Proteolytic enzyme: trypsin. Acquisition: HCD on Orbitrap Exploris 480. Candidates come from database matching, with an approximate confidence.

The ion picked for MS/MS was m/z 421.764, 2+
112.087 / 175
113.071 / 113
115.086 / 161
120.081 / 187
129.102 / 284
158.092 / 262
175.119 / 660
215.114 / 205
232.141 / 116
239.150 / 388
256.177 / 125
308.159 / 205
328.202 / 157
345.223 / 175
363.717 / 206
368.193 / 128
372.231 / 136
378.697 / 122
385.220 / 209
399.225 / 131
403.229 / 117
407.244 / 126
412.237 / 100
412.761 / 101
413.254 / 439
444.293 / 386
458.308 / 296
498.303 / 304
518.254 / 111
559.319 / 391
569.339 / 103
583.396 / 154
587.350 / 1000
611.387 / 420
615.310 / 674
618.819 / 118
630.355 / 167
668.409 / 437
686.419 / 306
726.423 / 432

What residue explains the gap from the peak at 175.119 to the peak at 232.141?
Measured gap 57.022 versus residue mass 57.021: a match to glycine (G).

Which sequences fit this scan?
VREILGR (0.99)

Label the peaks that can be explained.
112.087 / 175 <imm R-NH3>
113.071 / 113 <unknown>
115.086 / 161 <unknown>
120.081 / 187 <unknown>
129.102 / 284 <unknown>
158.092 / 262 <y1-NH3>
175.119 / 660 <y1>
215.114 / 205 <y2-NH3>
232.141 / 116 <y2>
239.150 / 388 <b2-NH3>
256.177 / 125 <b2>
308.159 / 205 <unknown>
328.202 / 157 <unknown>
345.223 / 175 <y3>
363.717 / 206 <y6-NH3++>
368.193 / 128 <b3-NH3>
372.231 / 136 <y6++>
378.697 / 122 <unknown>
385.220 / 209 <b3>
399.225 / 131 <unknown>
403.229 / 117 <unknown>
407.244 / 126 <unknown>
412.237 / 100 <unknown>
412.761 / 101 <parent-H2O++>
413.254 / 439 <parent-NH3++>
444.293 / 386 <unknown>
458.308 / 296 <y4>
498.303 / 304 <b4>
518.254 / 111 <unknown>
559.319 / 391 <unknown>
569.339 / 103 <y5-H2O>
583.396 / 154 <a5>
587.350 / 1000 <y5>
611.387 / 420 <b5>
615.310 / 674 <unknown>
618.819 / 118 <unknown>
630.355 / 167 <unknown>
668.409 / 437 <b6>
686.419 / 306 <unknown>
726.423 / 432 <y6-NH3>

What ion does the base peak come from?
m/z 587.350 is y5: the last 5 residues (EILGR), charge 1+.